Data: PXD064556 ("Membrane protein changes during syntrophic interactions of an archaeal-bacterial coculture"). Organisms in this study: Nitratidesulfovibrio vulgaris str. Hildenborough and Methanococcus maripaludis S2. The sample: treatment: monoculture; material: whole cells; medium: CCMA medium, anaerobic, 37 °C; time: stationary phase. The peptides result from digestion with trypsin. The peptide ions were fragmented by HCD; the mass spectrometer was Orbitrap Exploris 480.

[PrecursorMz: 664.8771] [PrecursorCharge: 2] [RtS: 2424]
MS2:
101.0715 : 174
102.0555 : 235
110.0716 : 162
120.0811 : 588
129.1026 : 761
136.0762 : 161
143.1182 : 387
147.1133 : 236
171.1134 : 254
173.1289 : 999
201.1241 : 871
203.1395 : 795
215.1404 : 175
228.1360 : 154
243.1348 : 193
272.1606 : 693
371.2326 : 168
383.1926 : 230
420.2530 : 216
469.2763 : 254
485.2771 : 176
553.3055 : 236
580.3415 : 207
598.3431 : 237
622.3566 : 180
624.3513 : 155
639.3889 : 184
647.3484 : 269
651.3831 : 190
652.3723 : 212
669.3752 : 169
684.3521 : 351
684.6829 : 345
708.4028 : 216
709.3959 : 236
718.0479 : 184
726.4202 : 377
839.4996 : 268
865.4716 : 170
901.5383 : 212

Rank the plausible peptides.
TVAVNLAGIEGTLA
Chance of being right: 99%
Other contenders: none in contention

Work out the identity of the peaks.
mz,ion
102.0555,Imm-E
143.1182,internal-VA-CO
171.1134,internal-VA
173.1289,a2
201.1241,b2
203.1395,y2
215.1404,internal-TL
228.1360,internal-NL
243.1348,internal-IE
272.1606,b3
371.2326,b4
485.2771,b5
580.3415,b6-H2O
651.3831,b7-H2O
652.3723,b7-NH3
708.4028,b8-H2O
709.3959,b8-NH3
726.4202,b8
839.4996,b9

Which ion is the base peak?
Identity of m/z 173.1289: a2 - the first 2 residues (TV), charge 1+, minus CO.

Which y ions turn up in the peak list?
y2.

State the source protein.
Methyl-coenzyme M reductase subunit beta (mcrB, Q6LWZ9, Methanococcus maripaludis), residues 45 to 58.